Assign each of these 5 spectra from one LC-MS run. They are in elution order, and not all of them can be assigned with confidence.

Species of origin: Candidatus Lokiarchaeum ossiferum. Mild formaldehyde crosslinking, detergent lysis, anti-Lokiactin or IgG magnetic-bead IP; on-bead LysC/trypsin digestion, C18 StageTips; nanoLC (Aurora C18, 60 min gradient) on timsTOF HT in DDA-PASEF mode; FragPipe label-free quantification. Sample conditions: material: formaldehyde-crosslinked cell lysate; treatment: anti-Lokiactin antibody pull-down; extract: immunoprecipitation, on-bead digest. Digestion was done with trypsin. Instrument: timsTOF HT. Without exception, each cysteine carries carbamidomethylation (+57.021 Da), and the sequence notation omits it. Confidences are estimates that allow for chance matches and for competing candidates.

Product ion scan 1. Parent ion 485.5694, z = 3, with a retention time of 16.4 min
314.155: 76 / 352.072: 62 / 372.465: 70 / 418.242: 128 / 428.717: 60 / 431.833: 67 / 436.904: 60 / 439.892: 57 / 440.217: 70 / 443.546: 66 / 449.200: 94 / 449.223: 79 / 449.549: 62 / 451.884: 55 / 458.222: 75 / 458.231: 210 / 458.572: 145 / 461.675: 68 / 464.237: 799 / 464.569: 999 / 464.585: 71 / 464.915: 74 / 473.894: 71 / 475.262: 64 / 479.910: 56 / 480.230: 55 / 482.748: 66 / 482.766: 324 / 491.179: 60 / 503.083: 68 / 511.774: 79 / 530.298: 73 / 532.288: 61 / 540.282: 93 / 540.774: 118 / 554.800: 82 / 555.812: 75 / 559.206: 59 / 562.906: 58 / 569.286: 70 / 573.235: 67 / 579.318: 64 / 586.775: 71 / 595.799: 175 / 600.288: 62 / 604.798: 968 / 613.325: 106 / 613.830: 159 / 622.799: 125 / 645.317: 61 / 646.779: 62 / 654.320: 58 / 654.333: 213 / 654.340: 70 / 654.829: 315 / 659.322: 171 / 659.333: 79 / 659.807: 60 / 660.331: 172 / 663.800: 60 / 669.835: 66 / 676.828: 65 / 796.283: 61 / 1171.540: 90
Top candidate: M[Oxidation]VEDEREGAFKK 0.90
Peak annotations:
314.155: 76 [n/a] / 352.072: 62 [n/a] / 372.465: 70 [n/a] / 418.242: 128 [y(7)++] / 428.717: 60 [n/a] / 431.833: 67 [n/a] / 436.904: 60 [n/a] / 439.892: 57 [n/a] / 440.217: 70 [n/a] / 443.546: 66 [n/a] / 449.200: 94 [n/a] / 449.223: 79 [n/a] / 449.549: 62 [n/a] / 451.884: 55 [n/a] / 458.222: 75 [n/a] / 458.231: 210 [n/a] / 458.572: 145 [n/a] / 461.675: 68 [n/a] / 464.237: 799 [precursor-CH4SO+++] / 464.569: 999 [precursor-CH4SO+++ isotope] / 464.585: 71 [n/a] / 464.915: 74 [n/a] / 473.894: 71 [n/a] / 475.262: 64 [n/a] / 479.910: 56 [n/a] / 480.230: 55 [n/a] / 482.748: 66 [n/a] / 482.766: 324 [y(8)++] / 491.179: 60 [b(4)] / 503.083: 68 [n/a] / 511.774: 79 [n/a] / 530.298: 73 [n/a] / 532.288: 61 [n/a] / 540.282: 93 [y(9)++] / 540.774: 118 [n/a] / 554.800: 82 [n/a] / 555.812: 75 [n/a] / 559.206: 59 [n/a] / 562.906: 58 [n/a] / 569.286: 70 [n/a] / 573.235: 67 [n/a] / 579.318: 64 [n/a] / 586.775: 71 [n/a] / 595.799: 175 [y(10)-H2O++] / 600.288: 62 [n/a] / 604.798: 968 [y(10)++] / 613.325: 106 [n/a] / 613.830: 159 [n/a] / 622.799: 125 [n/a] / 645.317: 61 [n/a] / 646.779: 62 [n/a] / 654.320: 58 [n/a] / 654.333: 213 [y(11)++] / 654.340: 70 [n/a] / 654.829: 315 [y(11)++ isotope] / 659.322: 171 [n/a] / 659.333: 79 [n/a] / 659.807: 60 [n/a] / 660.331: 172 [n/a] / 663.800: 60 [n/a] / 669.835: 66 [n/a] / 676.828: 65 [n/a] / 796.283: 61 [n/a] / 1171.540: 90 [n/a]

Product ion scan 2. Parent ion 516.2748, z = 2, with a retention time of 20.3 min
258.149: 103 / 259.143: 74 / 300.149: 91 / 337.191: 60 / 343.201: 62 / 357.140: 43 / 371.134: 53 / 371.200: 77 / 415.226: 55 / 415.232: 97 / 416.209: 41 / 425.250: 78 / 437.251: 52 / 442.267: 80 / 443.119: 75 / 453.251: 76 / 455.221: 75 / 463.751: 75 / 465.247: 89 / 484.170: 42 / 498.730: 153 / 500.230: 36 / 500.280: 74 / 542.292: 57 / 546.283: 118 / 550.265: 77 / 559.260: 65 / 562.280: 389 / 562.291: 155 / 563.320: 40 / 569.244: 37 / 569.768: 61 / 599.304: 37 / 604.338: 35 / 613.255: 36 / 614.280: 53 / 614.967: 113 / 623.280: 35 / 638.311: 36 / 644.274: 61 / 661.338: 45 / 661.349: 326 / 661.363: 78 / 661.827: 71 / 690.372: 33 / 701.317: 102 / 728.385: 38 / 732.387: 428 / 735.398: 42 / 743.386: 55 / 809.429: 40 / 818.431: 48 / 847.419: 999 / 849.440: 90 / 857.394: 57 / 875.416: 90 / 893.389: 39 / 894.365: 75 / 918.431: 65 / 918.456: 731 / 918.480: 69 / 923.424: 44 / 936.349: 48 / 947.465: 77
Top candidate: LADAVEQASK 0.99
Peak annotations:
258.149: 103 [n/a] / 259.143: 74 [n/a] / 300.149: 91 [n/a] / 337.191: 60 [n/a] / 343.201: 62 [n/a] / 357.140: 43 [n/a] / 371.134: 53 [n/a] / 371.200: 77 [n/a] / 415.226: 55 [n/a] / 415.232: 97 [y(4)-H2O] / 416.209: 41 [y(4)-NH3] / 425.250: 78 [n/a] / 437.251: 52 [n/a] / 442.267: 80 [n/a] / 443.119: 75 [n/a] / 453.251: 76 [n/a] / 455.221: 75 [n/a] / 463.751: 75 [n/a] / 465.247: 89 [n/a] / 484.170: 42 [n/a] / 498.730: 153 [n/a] / 500.230: 36 [n/a] / 500.280: 74 [n/a] / 542.292: 57 [n/a] / 546.283: 118 [n/a] / 550.265: 77 [n/a] / 559.260: 65 [n/a] / 562.280: 389 [y(5)] / 562.291: 155 [n/a] / 563.320: 40 [n/a] / 569.244: 37 [n/a] / 569.768: 61 [n/a] / 599.304: 37 [b(6)] / 604.338: 35 [n/a] / 613.255: 36 [n/a] / 614.280: 53 [n/a] / 614.967: 113 [n/a] / 623.280: 35 [n/a] / 638.311: 36 [n/a] / 644.274: 61 [n/a] / 661.338: 45 [n/a] / 661.349: 326 [y(6)] / 661.363: 78 [n/a] / 661.827: 71 [n/a] / 690.372: 33 [n/a] / 701.317: 102 [n/a] / 728.385: 38 [n/a] / 732.387: 428 [y(7)] / 735.398: 42 [n/a] / 743.386: 55 [n/a] / 809.429: 40 [n/a] / 818.431: 48 [n/a] / 847.419: 999 [y(8)] / 849.440: 90 [n/a] / 857.394: 57 [n/a] / 875.416: 90 [n/a] / 893.389: 39 [n/a] / 894.365: 75 [n/a] / 918.431: 65 [n/a] / 918.456: 731 [y(9)] / 918.480: 69 [n/a] / 923.424: 44 [n/a] / 936.349: 48 [n/a] / 947.465: 77 [n/a]

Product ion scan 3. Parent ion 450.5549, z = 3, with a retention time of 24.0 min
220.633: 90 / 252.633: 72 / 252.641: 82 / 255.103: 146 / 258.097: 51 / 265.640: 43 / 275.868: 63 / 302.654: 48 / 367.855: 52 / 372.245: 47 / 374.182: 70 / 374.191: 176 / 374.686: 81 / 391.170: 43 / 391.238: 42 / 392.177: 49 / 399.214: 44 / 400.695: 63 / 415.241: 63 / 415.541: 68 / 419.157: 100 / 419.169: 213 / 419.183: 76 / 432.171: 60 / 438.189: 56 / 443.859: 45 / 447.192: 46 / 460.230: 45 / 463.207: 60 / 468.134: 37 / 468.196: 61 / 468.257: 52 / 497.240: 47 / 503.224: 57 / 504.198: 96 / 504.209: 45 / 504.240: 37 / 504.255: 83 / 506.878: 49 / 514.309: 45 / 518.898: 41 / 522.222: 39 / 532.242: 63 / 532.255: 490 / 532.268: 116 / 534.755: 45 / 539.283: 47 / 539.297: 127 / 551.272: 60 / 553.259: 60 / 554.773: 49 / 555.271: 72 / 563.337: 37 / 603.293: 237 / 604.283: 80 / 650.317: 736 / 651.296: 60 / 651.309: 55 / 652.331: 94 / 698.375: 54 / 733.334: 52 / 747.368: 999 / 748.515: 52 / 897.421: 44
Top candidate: DRM[Oxidation]IAPPGEGYK 0.90
Peak annotations:
220.633: 90 [n/a] / 252.633: 72 [n/a] / 252.641: 82 [n/a] / 255.103: 146 [n/a] / 258.097: 51 [n/a] / 265.640: 43 [n/a] / 275.868: 63 [n/a] / 302.654: 48 [n/a] / 367.855: 52 [n/a] / 372.245: 47 [n/a] / 374.182: 70 [n/a] / 374.191: 176 [y(7)++] / 374.686: 81 [n/a] / 391.170: 43 [a(3)] / 391.238: 42 [n/a] / 392.177: 49 [n/a] / 399.214: 44 [n/a] / 400.695: 63 [y(8)-H2O++] / 415.241: 63 [n/a] / 415.541: 68 [n/a] / 419.157: 100 [n/a] / 419.169: 213 [b(3)] / 419.183: 76 [n/a] / 432.171: 60 [n/a] / 438.189: 56 [n/a] / 443.859: 45 [n/a] / 447.192: 46 [n/a] / 460.230: 45 [n/a] / 463.207: 60 [n/a] / 468.134: 37 [n/a] / 468.196: 61 [n/a] / 468.257: 52 [b(4)-CH4SO] / 497.240: 47 [n/a] / 503.224: 57 [n/a] / 504.198: 96 [n/a] / 504.209: 45 [internal-PGEGY] / 504.240: 37 [n/a] / 504.255: 83 [n/a] / 506.878: 49 [n/a] / 514.309: 45 [n/a] / 518.898: 41 [n/a] / 522.222: 39 [n/a] / 532.242: 63 [n/a] / 532.255: 490 [b(4)] / 532.268: 116 [n/a] / 534.755: 45 [n/a] / 539.283: 47 [n/a] / 539.297: 127 [b(5)-CH4SO] / 551.272: 60 [n/a] / 553.259: 60 [y(5)] / 554.773: 49 [n/a] / 555.271: 72 [n/a] / 563.337: 37 [n/a] / 603.293: 237 [b(5)] / 604.283: 80 [n/a] / 650.317: 736 [y(6)] / 651.296: 60 [n/a] / 651.309: 55 [n/a] / 652.331: 94 [n/a] / 698.375: 54 [n/a] / 733.334: 52 [n/a] / 747.368: 999 [y(7)] / 748.515: 52 [n/a] / 897.421: 44 [n/a]

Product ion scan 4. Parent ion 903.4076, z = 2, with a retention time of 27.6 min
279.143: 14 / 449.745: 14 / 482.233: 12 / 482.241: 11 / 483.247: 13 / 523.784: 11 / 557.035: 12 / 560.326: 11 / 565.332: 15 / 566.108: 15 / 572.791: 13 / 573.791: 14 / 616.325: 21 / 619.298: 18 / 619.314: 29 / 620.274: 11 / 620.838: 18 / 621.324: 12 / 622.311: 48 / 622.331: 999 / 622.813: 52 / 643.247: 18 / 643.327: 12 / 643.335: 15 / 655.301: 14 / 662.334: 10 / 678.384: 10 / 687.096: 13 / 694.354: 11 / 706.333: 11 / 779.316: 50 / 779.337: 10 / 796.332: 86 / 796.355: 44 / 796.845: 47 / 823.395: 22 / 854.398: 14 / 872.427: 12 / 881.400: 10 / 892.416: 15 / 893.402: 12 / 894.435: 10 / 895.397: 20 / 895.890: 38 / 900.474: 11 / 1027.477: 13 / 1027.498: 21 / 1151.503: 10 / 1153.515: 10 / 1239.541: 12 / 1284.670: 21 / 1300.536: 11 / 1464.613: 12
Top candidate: TIHESSCVLCGQCVR 0.90
Peak annotations:
279.143: 14 [n/a] / 449.745: 14 [n/a] / 482.233: 12 [n/a] / 482.241: 11 [n/a] / 483.247: 13 [n/a] / 523.784: 11 [n/a] / 557.035: 12 [n/a] / 560.326: 11 [n/a] / 565.332: 15 [n/a] / 566.108: 15 [n/a] / 572.791: 13 [n/a] / 573.791: 14 [n/a] / 616.325: 21 [n/a] / 619.298: 18 [y(5)] / 619.314: 29 [n/a] / 620.274: 11 [n/a] / 620.838: 18 [n/a] / 621.324: 12 [n/a] / 622.311: 48 [n/a] / 622.331: 999 [n/a] / 622.813: 52 [n/a] / 643.247: 18 [n/a] / 643.327: 12 [n/a] / 643.335: 15 [n/a] / 655.301: 14 [b(6)] / 662.334: 10 [n/a] / 678.384: 10 [n/a] / 687.096: 13 [n/a] / 694.354: 11 [n/a] / 706.333: 11 [n/a] / 779.316: 50 [n/a] / 779.337: 10 [y(6)] / 796.332: 86 [y(13)++] / 796.355: 44 [n/a] / 796.845: 47 [n/a] / 823.395: 22 [n/a] / 854.398: 14 [n/a] / 872.427: 12 [n/a] / 881.400: 10 [n/a] / 892.416: 15 [y(7)] / 893.402: 12 [n/a] / 894.435: 10 [n/a] / 895.397: 20 [n/a] / 895.890: 38 [n/a] / 900.474: 11 [n/a] / 1027.477: 13 [n/a] / 1027.498: 21 [b(9)] / 1151.503: 10 [y(9)] / 1153.515: 10 [n/a] / 1239.541: 12 [n/a] / 1284.670: 21 [n/a] / 1300.536: 11 [n/a] / 1464.613: 12 [n/a]

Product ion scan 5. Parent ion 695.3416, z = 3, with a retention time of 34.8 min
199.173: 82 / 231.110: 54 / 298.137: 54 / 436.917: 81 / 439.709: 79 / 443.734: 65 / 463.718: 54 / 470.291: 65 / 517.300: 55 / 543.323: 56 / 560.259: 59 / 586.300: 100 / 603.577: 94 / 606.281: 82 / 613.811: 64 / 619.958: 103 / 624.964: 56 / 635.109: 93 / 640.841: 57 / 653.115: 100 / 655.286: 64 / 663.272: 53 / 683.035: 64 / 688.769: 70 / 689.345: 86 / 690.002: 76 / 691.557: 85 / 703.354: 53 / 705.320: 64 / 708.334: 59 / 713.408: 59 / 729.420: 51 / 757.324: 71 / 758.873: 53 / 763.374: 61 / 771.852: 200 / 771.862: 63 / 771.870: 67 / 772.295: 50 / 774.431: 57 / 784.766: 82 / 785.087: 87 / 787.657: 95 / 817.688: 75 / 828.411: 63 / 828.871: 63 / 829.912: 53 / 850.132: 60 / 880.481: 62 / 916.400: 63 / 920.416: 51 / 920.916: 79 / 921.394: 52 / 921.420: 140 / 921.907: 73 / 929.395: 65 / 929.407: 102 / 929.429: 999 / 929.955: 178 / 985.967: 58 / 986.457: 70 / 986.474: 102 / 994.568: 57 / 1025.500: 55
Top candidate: LISDIETLNHENEEAQTK 0.60
Peak annotations:
199.173: 82 [n/a] / 231.110: 54 [n/a] / 298.137: 54 [n/a] / 436.917: 81 [n/a] / 439.709: 79 [n/a] / 443.734: 65 [n/a] / 463.718: 54 [n/a] / 470.291: 65 [n/a] / 517.300: 55 [n/a] / 543.323: 56 [n/a] / 560.259: 59 [n/a] / 586.300: 100 [n/a] / 603.577: 94 [n/a] / 606.281: 82 [n/a] / 613.811: 64 [n/a] / 619.958: 103 [y(16)+++] / 624.964: 56 [n/a] / 635.109: 93 [n/a] / 640.841: 57 [n/a] / 653.115: 100 [n/a] / 655.286: 64 [n/a] / 663.272: 53 [n/a] / 683.035: 64 [n/a] / 688.769: 70 [n/a] / 689.345: 86 [precursor-H2O+++] / 690.002: 76 [n/a] / 691.557: 85 [n/a] / 703.354: 53 [n/a] / 705.320: 64 [n/a] / 708.334: 59 [n/a] / 713.408: 59 [n/a] / 729.420: 51 [n/a] / 757.324: 71 [n/a] / 758.873: 53 [n/a] / 763.374: 61 [n/a] / 771.852: 200 [y(13)++] / 771.862: 63 [n/a] / 771.870: 67 [n/a] / 772.295: 50 [n/a] / 774.431: 57 [n/a] / 784.766: 82 [n/a] / 785.087: 87 [n/a] / 787.657: 95 [n/a] / 817.688: 75 [n/a] / 828.411: 63 [y(14)++] / 828.871: 63 [n/a] / 829.912: 53 [n/a] / 850.132: 60 [n/a] / 880.481: 62 [n/a] / 916.400: 63 [n/a] / 920.416: 51 [y(16)-H2O++] / 920.916: 79 [y(16)-NH3++] / 921.394: 52 [n/a] / 921.420: 140 [y(16)-NH3++ isotope] / 921.907: 73 [n/a] / 929.395: 65 [n/a] / 929.407: 102 [n/a] / 929.429: 999 [y(16)++] / 929.955: 178 [n/a] / 985.967: 58 [y(17)++] / 986.457: 70 [n/a] / 986.474: 102 [y(17)++ isotope] / 994.568: 57 [n/a] / 1025.500: 55 [n/a]